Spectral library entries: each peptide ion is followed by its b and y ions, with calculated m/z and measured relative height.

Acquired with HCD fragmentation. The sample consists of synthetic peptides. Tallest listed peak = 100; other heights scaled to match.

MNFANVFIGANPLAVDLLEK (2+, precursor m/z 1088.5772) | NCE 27
(147.113,3.5%) = y1
(246.091,22.6%) = b2
(276.155,4.3%) = y2
(389.239,6.4%) = y3
(393.159,23.1%) = b3
(464.196,8.8%) = b4
(502.324,10.0%) = y4
(578.239,12.9%) = b5
(617.350,23.0%) = y5
(677.308,27.9%) = b6
(716.419,14.4%) = y6
(787.456,14.1%) = y7
(824.376,12.1%) = b7
(900.540,1.7%) = y8
(937.460,7.8%) = b8
(994.482,3.0%) = b9
(997.593,40.9%) = y9
(1065.519,2.9%) = b10
(1111.636,21.9%) = y10
(1179.562,3.2%) = b11
(1182.673,13.9%) = y11
(1239.694,100.0%) = y12
(1352.778,41.3%) = y13
(1499.847,67.0%) = y14
(1598.915,11.2%) = y15
(1712.958,9.1%) = y16
(1783.995,3.5%) = y17

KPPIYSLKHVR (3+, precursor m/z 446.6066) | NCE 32
(175.119,20.3%) = y1
(206.127,11.5%) = y3++
(226.155,7.9%) = b2
(270.174,3.5%) = y4++
(274.187,8.8%) = y2
(326.716,1.6%) = y5++
(370.232,5.2%) = y6++
(411.246,35.5%) = y3
(436.292,2.3%) = b4
(451.764,21.6%) = y7++
(508.306,15.8%) = y8++
(539.341,21.7%) = y4
(556.832,99.2%) = y9++
(605.359,100.0%) = y10++
(652.425,9.8%) = y5
(686.387,2.5%) = b6
(739.457,25.0%) = y6
(799.471,4.9%) = b7
(902.521,54.6%) = y7
(1015.605,13.5%) = y8
(1112.657,12.8%) = y9

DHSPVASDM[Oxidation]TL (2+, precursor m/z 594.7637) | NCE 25
(132.102,23.0%) = y1
(233.150,100.0%) = y2
(253.093,26.3%) = b2
(340.125,29.8%) = b3
(380.185,11.2%) = y3
(405.175,10.3%) = b8++
(478.693,27.0%) = b9++
(495.212,7.0%) = y4
(536.246,58.9%) = b5
(537.250,9.4%) = y10++
(582.244,13.9%) = y5
(607.283,49.4%) = b6
(653.281,25.8%) = y6
(694.315,19.2%) = b7
(809.342,33.2%) = b8
(849.402,4.2%) = y8
(956.378,71.5%) = b9
(1057.426,19.6%) = b10

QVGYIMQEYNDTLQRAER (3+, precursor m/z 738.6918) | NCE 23
(175.119,4.4%) = y1
(228.134,15.8%) = b2
(285.156,3.1%) = b3
(437.249,2.9%) = y7++
(448.219,4.2%) = b4
(551.784,3.3%) = y9++
(561.303,4.0%) = b5
(633.315,12.0%) = y10++
(697.837,15.8%) = y11++
(761.866,43.8%) = y12++
(820.402,2.8%) = b7
(827.386,99.1%) = y13++
(883.928,71.7%) = y14++
(920.438,3.3%) = b15++
(965.460,9.7%) = y15++
(993.971,100.0%) = y16++
(1043.505,6.5%) = y17++

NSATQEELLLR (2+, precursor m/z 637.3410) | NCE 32
(175.119,22.7%) = y1
(202.082,58.0%) = b2
(273.119,31.9%) = b3
(288.203,19.4%) = y2
(374.167,8.1%) = b4
(401.287,19.7%) = y3
(450.761,4.1%) = y7++
(501.285,4.3%) = y8++
(502.226,0.8%) = b5
(514.371,22.0%) = y4
(631.268,1.4%) = b6
(643.414,33.4%) = y5
(760.311,0.9%) = b7
(772.456,67.3%) = y6
(900.515,54.5%) = y7
(986.479,0.6%) = b9
(1001.563,100.0%) = y8
(1072.600,46.5%) = y9
(1159.632,3.6%) = y10

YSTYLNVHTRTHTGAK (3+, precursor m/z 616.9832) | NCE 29
(147.113,25.2%) = y1
(251.103,23.5%) = b2
(275.171,8.9%) = y3
(504.770,10.7%) = y9++
(554.305,13.1%) = y10++
(611.326,53.6%) = y11++
(628.298,7.4%) = b5
(667.868,68.6%) = y12++
(749.400,64.7%) = y13++
(799.924,100.0%) = y14++
(843.440,85.2%) = y15++
(1008.533,8.4%) = y9

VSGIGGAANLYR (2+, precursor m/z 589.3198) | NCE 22
(175.119,5.4%) = y1
(187.108,9.1%) = b2
(244.129,9.1%) = b3
(338.182,4.9%) = y2
(357.213,24.8%) = b4
(411.217,3.1%) = y8++
(414.235,6.8%) = b5
(451.266,2.9%) = y3
(467.759,3.8%) = y9++
(471.256,2.1%) = b6
(496.270,20.9%) = y10++
(539.786,16.2%) = y11++
(542.293,3.3%) = b7
(565.309,7.3%) = y4
(613.330,2.9%) = b8
(636.346,14.6%) = y5
(707.383,7.6%) = y6
(764.405,24.6%) = y7
(821.426,100.0%) = y8
(840.457,1.8%) = b10
(934.510,5.7%) = y9
(991.532,15.5%) = y10
(1003.521,1.3%) = b11
(1078.564,5.2%) = y11

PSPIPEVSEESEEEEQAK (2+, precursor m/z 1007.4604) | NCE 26
(147.113,1.6%) = y1
(185.092,7.6%) = b2
(218.150,0.9%) = y2
(282.145,12.7%) = b3
(346.208,2.7%) = y3
(395.229,96.5%) = b4
(475.251,3.8%) = y4
(492.282,2.8%) = b5
(604.294,4.1%) = y5
(621.324,5.6%) = b6
(720.393,13.2%) = b7
(733.336,3.1%) = y6
(807.425,0.8%) = b8
(810.350,83.2%) = y14++
(862.379,1.3%) = y7
(866.892,1.2%) = y15++
(915.418,100.0%) = y16++
(936.467,3.3%) = b9
(949.411,8.1%) = y8
(958.934,22.0%) = y17++
(1065.510,3.4%) = b10
(1078.453,6.6%) = y9
(1207.496,5.4%) = y10
(1281.584,0.9%) = b12
(1294.528,21.4%) = y11
(1393.597,8.6%) = y12
(1522.639,2.9%) = y13
(1619.692,67.5%) = y14

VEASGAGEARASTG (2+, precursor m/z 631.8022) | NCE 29
(177.087,9.6%) = y2
(229.118,100.0%) = b2
(264.119,2.6%) = y3
(300.155,34.2%) = b3
(374.683,1.3%) = y8++
(387.187,9.0%) = b4
(410.201,1.2%) = y9++
(438.712,3.3%) = y10++
(444.209,5.3%) = b5
(464.728,1.2%) = b10++
(482.228,6.3%) = y11++
(491.257,7.2%) = y5
(500.246,2.7%) = b11++
(515.246,6.9%) = b6
(517.747,14.7%) = y12++
(543.762,2.5%) = b12++
(562.294,23.3%) = y6
(572.267,2.9%) = b7
(582.268,4.1%) = y13++
(594.286,1.1%) = b13++
(691.337,11.6%) = y7
(701.310,1.8%) = b8
(748.358,72.9%) = y8
(819.396,26.3%) = y9
(876.417,59.0%) = y10
(928.448,3.0%) = b10
(963.449,62.8%) = y11
(999.485,3.5%) = b11
(1034.486,90.4%) = y12
(1086.517,5.8%) = b12
(1163.529,8.3%) = y13

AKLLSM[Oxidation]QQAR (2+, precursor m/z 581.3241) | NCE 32
(175.119,20.7%) = y1
(200.139,81.2%) = b2
(246.156,7.1%) = y2
(313.223,44.6%) = b3
(368.674,2.7%) = y6++
(374.215,4.9%) = y3
(425.216,2.2%) = y7++
(426.307,17.3%) = b4
(481.758,7.9%) = y8++
(502.273,12.1%) = y4
(513.340,3.2%) = b5
(545.805,29.8%) = y9++
(649.309,16.1%) = y5
(736.341,100.0%) = y6
(849.425,88.0%) = y7
(962.509,99.6%) = y8

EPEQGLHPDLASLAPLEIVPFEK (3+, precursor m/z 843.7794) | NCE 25
(147.113,2.9%) = y1
(227.103,4.2%) = b2
(520.277,34.4%) = y4
(536.308,81.4%) = y9++
(571.826,18.0%) = y10++
(594.288,4.2%) = b11++
(619.345,8.9%) = y5
(637.804,10.2%) = b12++
(694.346,15.6%) = b13++
(729.865,37.6%) = b14++
(732.429,9.0%) = y6
(778.391,3.4%) = b15++
(791.368,4.8%) = b7
(834.933,5.9%) = b16++
(861.472,15.2%) = y7
(974.556,6.3%) = y8
(1005.531,3.3%) = b19++
(1023.567,3.1%) = y19++
(1071.609,100.0%) = y9
(1087.596,8.0%) = y20++
(1142.646,13.7%) = y10
(1152.118,3.6%) = y21++
(1255.730,3.1%) = y11
(1342.762,3.4%) = y12
(1458.722,11.9%) = b14

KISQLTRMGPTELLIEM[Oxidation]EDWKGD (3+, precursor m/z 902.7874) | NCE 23
(242.186,12.9%) = b2
(319.161,45.2%) = y3
(505.241,53.0%) = y4
(569.740,9.3%) = y9++
(671.861,27.4%) = b12++
(728.403,43.2%) = b13++
(749.310,14.8%) = y6
(784.945,100.0%) = b14++
(841.487,77.7%) = b15++
(874.906,11.9%) = y15++
(906.008,40.1%) = b16++
(979.526,12.9%) = b17++
(1025.388,36.6%) = y8
(1044.047,13.8%) = b18++
(1069.001,15.1%) = y18++
(1101.561,89.1%) = b19++
(1138.472,23.2%) = y9
(1194.601,70.6%) = b20++
(1233.088,29.1%) = y21++
(1251.556,14.3%) = y10
(1289.630,22.0%) = y22++